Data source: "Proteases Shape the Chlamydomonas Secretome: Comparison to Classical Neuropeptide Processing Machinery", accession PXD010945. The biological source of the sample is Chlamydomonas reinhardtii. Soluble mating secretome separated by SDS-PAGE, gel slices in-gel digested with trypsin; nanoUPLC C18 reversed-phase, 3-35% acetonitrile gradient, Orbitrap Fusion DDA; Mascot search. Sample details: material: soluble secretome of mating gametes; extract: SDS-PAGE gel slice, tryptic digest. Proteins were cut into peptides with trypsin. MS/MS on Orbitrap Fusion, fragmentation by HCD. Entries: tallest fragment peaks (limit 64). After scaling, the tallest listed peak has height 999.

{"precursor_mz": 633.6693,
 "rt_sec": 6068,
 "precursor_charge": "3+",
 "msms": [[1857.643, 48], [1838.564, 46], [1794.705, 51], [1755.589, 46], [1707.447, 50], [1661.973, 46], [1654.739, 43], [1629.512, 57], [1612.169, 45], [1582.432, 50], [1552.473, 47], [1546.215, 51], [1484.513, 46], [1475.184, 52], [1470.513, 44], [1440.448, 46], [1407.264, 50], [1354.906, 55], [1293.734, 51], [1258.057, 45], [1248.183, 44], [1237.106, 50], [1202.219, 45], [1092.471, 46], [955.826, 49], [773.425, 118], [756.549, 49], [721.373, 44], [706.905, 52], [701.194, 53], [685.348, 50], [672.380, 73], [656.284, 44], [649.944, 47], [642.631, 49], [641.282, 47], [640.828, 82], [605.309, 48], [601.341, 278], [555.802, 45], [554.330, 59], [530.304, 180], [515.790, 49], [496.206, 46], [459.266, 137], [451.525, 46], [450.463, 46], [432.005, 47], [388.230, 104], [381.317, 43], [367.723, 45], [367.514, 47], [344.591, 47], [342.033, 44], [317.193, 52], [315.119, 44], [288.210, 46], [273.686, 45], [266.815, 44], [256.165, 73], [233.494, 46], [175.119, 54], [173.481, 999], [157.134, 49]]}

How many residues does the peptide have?
Residue count: 21.

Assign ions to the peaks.
ion	m/z
a(2)	157.134
y(1)	175.119
b(3)	256.165
y(3)	317.193
y(4)	388.230
y(5)	459.266
y(6)	530.304
b(6)	554.330
y(7)	601.341
y(8)	672.380
y(9)	773.425

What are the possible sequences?
LAAVQAAATEAETAAAAAAAR [0.99]

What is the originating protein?
Uncharacterized protein (CHLRE_12g522800v5, A0A2K3D465), residues 263 to 283.

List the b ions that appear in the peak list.
b3 and b6.

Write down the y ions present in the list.
y1, y3, y4, y5, y6, y7, y8 and y9.